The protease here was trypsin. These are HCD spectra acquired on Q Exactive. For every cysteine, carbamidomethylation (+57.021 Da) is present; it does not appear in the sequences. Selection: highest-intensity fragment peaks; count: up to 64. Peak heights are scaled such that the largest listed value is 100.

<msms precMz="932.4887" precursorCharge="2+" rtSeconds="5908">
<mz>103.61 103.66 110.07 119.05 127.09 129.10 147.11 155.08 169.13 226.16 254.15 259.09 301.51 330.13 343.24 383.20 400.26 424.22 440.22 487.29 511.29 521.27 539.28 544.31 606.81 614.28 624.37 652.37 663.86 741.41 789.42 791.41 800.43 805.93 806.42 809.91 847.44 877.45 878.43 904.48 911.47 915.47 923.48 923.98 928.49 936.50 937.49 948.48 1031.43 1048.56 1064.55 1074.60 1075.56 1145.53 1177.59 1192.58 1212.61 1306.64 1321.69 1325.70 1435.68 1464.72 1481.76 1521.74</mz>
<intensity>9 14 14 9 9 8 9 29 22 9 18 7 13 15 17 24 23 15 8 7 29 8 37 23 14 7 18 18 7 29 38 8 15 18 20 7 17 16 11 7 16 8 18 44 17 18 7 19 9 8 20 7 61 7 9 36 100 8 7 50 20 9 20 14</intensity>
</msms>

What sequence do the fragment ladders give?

The precursor has m/z 932.4887 and charge 2+, which gives a neutral mass of 1862.963 Da.

In the y series, reading runs from the C-terminus and begins at water plus a proton (19.018):
y1 147.11: +128.09 = K
y3 343.24: +196.13 = maybe P + V; order not shown
y4 400.26: +57.02 = G
y5 487.29: +87.03 = S
y6 544.31: +57.02 = G
y8 800.43: +256.12 = a mass that would fit Q + Q
y9 928.49: +128.06 = Q
y10 1075.56: +147.07 = F
y11 1212.61: +137.05 = H
y12 1325.70: +113.09 = L/I
Delta mass, final y ion to intact peptide (MH+): 538.27 = an unresolved gap

We read the b series from the N-terminus, starting from a proton (1.007):
b2 155.08: +154.07 = maybe G + P; order not shown
b3 254.15: +99.07 = V
b4 383.20: +129.05 = E
b5 440.22: +57.02 = G
b6 539.28: +99.06 = V
b7 652.37: +113.09 = L/I
b8 789.42: +137.05 = H
b9 936.50: +147.08 = F
b10 1064.55: +128.05 = Q
b? 1464.72: +400.17 = an unresolved gap
b? 1521.74: +57.02 = G
From the last b ion to the whole peptide (MH+ - H2O): 324.22 = an unresolved gap

Together the steps give <gap 154.07>VEGVLHFQ<gap 256.12>GSG<gap 196.13>K, with each open stretch written as its mass. L stands for leucine or isoleucine, which have the same mass.

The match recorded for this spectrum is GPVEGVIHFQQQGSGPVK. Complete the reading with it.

GP weighs 154.074, for the gap of 154.07.
QQ weighs 256.117, for the gap of 256.12.
PV weighs 196.121, for the gap of 196.13.
Peptide mass: 1862.964 Da (calculated).

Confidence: 0.99
Ions assigned: 110.07 -> immonium H; 127.09 -> a2; 129.10 -> y1-H2O; 147.11 -> y1; 155.08 -> b2; 226.16 -> a3; 254.15 -> b3; 343.24 -> y3; 383.20 -> b4; 400.26 -> y4; 440.22 -> b5; 487.29 -> y5; 511.29 -> a6; 521.27 -> b6-H2O; 539.28 -> b6; 544.31 -> y6; 606.81 -> y11^2; 624.37 -> a7; 652.37 -> b7; 741.41 -> y14^2; 789.42 -> b8; 800.43 -> y8; 805.93 -> y15^2; 806.42 -> y15^2 iso1; 809.91 -> b16^2; 911.47 -> y9-NH3; 923.48 -> p-H2O^2; 923.98 -> p-NH3^2; 928.49 -> y9; 936.50 -> b9; 1064.55 -> b10; 1075.56 -> y10; 1212.61 -> y11; 1325.70 -> y12; 1464.72 -> b14; 1481.76 -> y14; 1521.74 -> b15